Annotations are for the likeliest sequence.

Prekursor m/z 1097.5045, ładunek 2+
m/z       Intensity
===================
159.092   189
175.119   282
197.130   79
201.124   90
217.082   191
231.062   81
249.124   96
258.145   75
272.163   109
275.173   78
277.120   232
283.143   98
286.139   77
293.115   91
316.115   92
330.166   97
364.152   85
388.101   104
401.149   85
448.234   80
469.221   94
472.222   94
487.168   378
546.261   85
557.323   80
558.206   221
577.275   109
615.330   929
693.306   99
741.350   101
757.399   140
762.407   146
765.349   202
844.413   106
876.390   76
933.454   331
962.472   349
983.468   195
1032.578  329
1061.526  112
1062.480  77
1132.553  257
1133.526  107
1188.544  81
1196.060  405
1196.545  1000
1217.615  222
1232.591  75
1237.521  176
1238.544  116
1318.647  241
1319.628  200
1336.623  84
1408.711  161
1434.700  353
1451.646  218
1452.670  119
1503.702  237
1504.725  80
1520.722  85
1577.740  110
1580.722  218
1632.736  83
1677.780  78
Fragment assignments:
159.092: W immonium
258.145: a3
275.173: y2
286.139: b3
316.115: int(GEE)
469.221: int(PGWQ)
615.330: y5
762.407: y6
876.390: b8
933.454: y8
1061.526: y9
1062.480: b9
1132.553: y10
1318.647: y11
1503.702: y13
1632.736: y14
Ranked matches:
1. VGEEFEGQWAQGNFPGWQK	0.90
Modifications: none
Monoisotopic mass: 2192.9916 Da
Error: +1.3 ppm
Intensity explained: 27%
Bond coverage: 10 of 18
Protein: Splicing factor 3A subunit 3 (NEMVEDRAFT_v1g142815, A7T279)

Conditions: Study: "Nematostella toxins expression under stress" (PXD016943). Sample species: Nematostella vectensis. Proteins were proteolysed with trypsin. Fragmentation by HCD; spectra measured on Q Exactive.